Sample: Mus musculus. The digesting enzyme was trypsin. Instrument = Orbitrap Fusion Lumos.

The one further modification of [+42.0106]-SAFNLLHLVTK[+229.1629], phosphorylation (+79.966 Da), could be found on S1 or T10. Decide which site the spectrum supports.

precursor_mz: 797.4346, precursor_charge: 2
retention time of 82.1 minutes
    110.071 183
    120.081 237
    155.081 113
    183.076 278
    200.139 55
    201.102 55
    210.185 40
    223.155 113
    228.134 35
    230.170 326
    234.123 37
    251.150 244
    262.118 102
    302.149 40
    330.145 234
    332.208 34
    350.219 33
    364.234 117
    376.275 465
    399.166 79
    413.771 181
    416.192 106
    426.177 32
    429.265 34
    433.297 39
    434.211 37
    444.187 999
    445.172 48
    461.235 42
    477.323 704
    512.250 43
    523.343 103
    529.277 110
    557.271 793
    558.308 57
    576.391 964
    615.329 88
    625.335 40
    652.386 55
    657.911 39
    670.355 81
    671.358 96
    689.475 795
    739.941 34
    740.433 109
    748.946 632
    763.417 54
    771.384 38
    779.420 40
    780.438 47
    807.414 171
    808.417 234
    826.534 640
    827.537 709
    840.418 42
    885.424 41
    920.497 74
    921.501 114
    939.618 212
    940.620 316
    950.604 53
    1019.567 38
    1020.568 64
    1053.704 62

Ion(s) y2 at 477.323, y3 at 576.391 and y4 at 689.475: match for S1, no match for T10. Position of the modification: S1. Written out: [+42.0106]-S[+79.9663]AFNLLHLVTK[+229.1629].

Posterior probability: 0.99
Fragment assignments: 110.07 H immonium, 120.08 F immonium, 183.08 b2-98, 200.14 internal NL-28, 223.16 internal LH-28, 228.13 internal NL, 230.17 whole tag, 234.12 internal FN-28, 251.15 internal LH, 262.12 internal FN, 330.15 b3-98, 350.22 internal HLV, 364.23 internal LLH, 376.28 y1, 413.77 y5(2+), 444.19 b4-98, 477.32 y2, 557.27 b5-98, 576.39 y3, 670.36 b6-98, 689.48 y4, 807.41 b7-98, 826.53 y5, 920.50 b8-98, 939.62 y6, 1019.57 b9-98